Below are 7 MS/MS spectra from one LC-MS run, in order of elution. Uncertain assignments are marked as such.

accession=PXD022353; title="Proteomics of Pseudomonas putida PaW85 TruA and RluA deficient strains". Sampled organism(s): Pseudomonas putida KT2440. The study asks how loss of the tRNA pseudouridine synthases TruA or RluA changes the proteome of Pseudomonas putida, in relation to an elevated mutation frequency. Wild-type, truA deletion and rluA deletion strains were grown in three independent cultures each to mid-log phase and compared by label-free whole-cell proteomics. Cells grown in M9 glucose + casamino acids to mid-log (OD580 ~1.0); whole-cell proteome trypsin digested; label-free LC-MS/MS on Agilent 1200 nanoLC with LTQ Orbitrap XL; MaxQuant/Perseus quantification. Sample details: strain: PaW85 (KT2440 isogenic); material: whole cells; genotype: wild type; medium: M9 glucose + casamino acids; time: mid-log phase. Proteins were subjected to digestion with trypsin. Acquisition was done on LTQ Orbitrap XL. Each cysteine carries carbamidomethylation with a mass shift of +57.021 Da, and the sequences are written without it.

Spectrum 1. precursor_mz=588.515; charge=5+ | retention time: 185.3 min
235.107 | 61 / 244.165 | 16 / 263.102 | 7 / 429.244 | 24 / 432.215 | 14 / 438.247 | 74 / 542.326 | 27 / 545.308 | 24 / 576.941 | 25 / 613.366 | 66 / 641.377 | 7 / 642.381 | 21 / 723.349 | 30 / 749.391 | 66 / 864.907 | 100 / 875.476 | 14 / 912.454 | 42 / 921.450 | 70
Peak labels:
y2 +PK	244.165
y4 +AN	429.244
y5 +L	542.326
y6 +A	613.366
b14++	723.349
b17++ +PAD	864.907
b17+++	576.941
b18++ +L	921.450
Match: AGHSLFISTHHDAAPADLIAAGAVALANPK as its M+2 isotope 20%; AGHSIFISTHHDAAPADLIAAGAVALANPK as its M+2 isotope 20%; AGHSIFVSTHHEAAPADLIAAGAVALANPK as its M+2 isotope 20%; none of these 40%

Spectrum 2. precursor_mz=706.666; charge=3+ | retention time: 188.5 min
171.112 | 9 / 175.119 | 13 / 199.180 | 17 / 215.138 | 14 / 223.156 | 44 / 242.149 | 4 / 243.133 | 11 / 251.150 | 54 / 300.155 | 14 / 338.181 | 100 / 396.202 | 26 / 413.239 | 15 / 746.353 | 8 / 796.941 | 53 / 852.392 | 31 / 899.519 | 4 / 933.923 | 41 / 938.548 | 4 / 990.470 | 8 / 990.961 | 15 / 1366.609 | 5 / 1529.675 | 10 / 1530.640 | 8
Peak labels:
y1 +R	175.119
y2 +Y	338.181
y11++	746.353
y13++ +PD	852.392
y14++ +Y	933.923
y15++ +L	990.470
b2 +HL	251.150
b3-H2O	396.202
a2	223.156
Match: HLYPDVTDRFSWFDYR as its M+1 isotope 85%; none of these 15%
PTMs: none
Monoisotopic mass: 2115.9803 Da
Explained intensity: 64%
From protein: Exodeoxyribonuclease III / apurinic/apyrimidinic endodeoxyribonuclease VI (xthA, Q88IV9)
Location: 202-217
Order not fixed by the main ion series: P4-D5, V6-D14

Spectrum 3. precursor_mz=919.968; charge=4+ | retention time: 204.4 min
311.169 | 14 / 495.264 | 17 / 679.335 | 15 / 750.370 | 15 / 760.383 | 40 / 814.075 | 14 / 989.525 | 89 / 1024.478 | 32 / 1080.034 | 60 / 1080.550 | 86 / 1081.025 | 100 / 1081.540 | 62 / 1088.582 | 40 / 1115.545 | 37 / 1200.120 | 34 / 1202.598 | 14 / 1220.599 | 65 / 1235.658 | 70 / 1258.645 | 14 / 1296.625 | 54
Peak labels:
y19++	1080.034
y20++ +A	1115.545
y22++ +PI	1220.599
y22+++	814.075
b8	989.525
b8++	495.264
b9 +V	1088.582
b10 +F	1235.658
Match: KHYLGLNYVFPIASDQSLTLDFNGYKSDINNK as its M+2 isotope 60%; none of these 40%

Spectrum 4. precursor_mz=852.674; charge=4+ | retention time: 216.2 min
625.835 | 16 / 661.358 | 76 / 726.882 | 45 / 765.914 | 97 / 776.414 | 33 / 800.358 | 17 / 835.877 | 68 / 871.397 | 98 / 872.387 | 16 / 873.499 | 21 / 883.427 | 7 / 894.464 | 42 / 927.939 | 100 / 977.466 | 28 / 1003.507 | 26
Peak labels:
y7	894.464
y14++	800.358
y15++ +A	835.877
y16++ +A	871.397
y17++ +I	927.939
y18++ +V	977.466
b12++	625.835
b13++ +A	661.358
b14++ +M	726.882
b15++ +V	776.414
Match: TKLASHGLDLVDAMVIAADSTASDEKVAEYER as its M+2 isotope 90%
PTMs: none
Monoisotopic mass: 3404.6770 Da
Explained intensity: 76%
From protein: Dihydroxy-acid dehydratase (ilvD, Q88CQ2)
Location: 153-184
Order not fixed by the main ion series: T1-D12, D19-E25, K26-R32

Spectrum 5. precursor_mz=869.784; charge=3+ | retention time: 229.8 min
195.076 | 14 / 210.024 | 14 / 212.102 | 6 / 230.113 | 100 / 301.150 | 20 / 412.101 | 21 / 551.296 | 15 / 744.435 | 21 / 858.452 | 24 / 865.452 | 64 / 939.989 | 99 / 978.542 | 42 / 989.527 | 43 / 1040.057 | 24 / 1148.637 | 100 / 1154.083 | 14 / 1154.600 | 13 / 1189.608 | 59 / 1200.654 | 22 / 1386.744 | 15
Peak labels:
y6	744.435
y10	1200.654
y12 +SV	1386.744
y15++ +TDL	858.452
y16++ +Y	939.989
y17++ +V	989.527
y18++ +T	1040.057
y20++ +NN	1154.083
y21++ +A	1189.608
b2 +TQ	230.113
b3 +A	301.150
b2-H2O	212.102
Match: TQANNTVYTDLSVDELVKEALQR 70%; TQANNTVYTDLSVDKLVEEALQR 15%
Another sequence also explains some of the peaks.

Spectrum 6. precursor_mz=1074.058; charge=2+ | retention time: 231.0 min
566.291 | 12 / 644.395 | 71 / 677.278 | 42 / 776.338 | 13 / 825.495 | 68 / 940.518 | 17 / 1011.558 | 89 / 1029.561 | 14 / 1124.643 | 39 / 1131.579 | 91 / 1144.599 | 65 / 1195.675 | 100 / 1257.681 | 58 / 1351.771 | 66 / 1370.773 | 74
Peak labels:
y6	644.395
y9 +FTH	1029.561
y10 +D	1144.599
y11 +I	1257.681
y12 +L	1370.773
b6	677.278
b7 +V	776.338
y9-H2O	1011.558
Match: VADEFDVLIDFTHPSVTLK as its M+1 isotope 90%
PTMs: none
Monoisotopic mass: 2145.0994 Da
Explained intensity: 52%
From protein: 4-hydroxy-tetrahydrodipicolinate reductase (dapB, Q88DU4)
Location: 65-83
Order not fixed by the main ion series: V1-D6, F11-H13, P14-K19
Likely interfering peptide: EFLENYGVAIADGPLAGLAAR [z=2] - y9 825.495, y10 940.518, y12 1124.643, y13 1195.675, y15 1351.771

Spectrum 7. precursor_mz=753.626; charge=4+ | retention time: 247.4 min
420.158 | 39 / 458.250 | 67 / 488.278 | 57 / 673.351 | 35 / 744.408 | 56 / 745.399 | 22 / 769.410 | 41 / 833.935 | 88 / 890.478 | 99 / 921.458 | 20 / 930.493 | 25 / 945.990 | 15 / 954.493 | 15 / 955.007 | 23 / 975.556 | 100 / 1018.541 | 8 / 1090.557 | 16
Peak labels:
y3 +WPR	458.250
y12++	769.410
y13++ +E	833.935
y14++ +L	890.478
y15++ +Q	954.493
y16++ +Q	1018.541
y15-NH3++	945.990
Match: MAIEACGLEQQLEELEQRPLVDWPR as its M+1 isotope 90%
PTMs: only the fixed ones
Monoisotopic mass: 3009.4688 Da
Explained intensity: 46%
From protein: 4-alpha-glucanotransferase (malQ, Q88FN7)
Location: 236-260
Order not fixed by the main ion series: M1-E9, E14-D22, W23-R25